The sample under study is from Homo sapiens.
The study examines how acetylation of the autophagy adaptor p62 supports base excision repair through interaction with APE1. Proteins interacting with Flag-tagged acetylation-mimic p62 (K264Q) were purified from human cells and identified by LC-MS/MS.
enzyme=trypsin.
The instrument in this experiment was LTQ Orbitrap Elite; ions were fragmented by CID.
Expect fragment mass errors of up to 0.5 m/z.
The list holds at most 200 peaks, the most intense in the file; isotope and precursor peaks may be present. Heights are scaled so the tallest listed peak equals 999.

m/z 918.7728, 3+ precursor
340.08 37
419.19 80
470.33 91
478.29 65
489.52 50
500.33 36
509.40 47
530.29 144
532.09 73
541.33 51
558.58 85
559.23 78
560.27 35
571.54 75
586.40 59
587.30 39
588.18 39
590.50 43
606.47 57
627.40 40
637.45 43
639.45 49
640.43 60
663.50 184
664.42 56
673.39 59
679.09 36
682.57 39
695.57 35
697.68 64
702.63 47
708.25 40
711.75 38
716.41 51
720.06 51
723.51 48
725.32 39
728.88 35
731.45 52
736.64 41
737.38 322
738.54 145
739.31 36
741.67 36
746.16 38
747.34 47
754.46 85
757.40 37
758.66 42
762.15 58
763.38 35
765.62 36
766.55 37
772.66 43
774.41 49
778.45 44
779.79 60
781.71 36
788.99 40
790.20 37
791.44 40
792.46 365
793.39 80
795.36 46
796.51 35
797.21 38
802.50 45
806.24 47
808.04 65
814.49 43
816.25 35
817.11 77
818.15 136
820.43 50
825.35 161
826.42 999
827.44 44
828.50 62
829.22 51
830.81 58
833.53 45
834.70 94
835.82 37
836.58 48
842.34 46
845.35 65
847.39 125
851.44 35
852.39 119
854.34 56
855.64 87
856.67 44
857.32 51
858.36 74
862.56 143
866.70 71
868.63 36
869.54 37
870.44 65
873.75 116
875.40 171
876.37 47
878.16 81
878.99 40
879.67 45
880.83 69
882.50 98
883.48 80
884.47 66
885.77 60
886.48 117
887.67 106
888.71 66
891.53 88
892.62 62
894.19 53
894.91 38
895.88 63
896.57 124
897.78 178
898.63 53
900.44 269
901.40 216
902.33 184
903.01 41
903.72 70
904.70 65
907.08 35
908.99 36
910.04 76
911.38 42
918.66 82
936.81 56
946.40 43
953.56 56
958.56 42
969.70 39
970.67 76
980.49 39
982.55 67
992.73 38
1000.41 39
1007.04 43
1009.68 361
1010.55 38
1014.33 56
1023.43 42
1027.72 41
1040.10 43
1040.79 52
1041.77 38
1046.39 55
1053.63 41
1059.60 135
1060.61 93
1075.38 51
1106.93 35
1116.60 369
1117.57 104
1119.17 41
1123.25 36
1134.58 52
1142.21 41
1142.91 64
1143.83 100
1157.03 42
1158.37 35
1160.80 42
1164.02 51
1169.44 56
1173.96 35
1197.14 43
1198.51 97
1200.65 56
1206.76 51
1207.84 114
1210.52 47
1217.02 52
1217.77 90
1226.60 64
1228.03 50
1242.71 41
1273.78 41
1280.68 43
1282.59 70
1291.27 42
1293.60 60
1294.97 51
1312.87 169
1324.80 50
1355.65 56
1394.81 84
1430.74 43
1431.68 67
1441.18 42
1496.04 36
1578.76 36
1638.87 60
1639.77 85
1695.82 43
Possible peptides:
1) LQVEPAVDTSGVQC(triox)YGPGIEGQGVFR (confidence 80%)
Neutral mass: 2753.297 Da
Ions assigned: 1116.60 y11 | 792.46 y7 | 1009.68 y19++ | 737.38 b7 | 530.29 y10++ | 1059.60 y10 | 852.39 b8 | 1207.84 y23++ | 1117.57 y11 isotope | 1060.61 y10 isotope | 470.33 b4 | 1639.77 y15-H2O | 793.39 y7 isotope | 478.29 y4 | 953.56 b9 | 1430.74 y13 | 1695.82 b16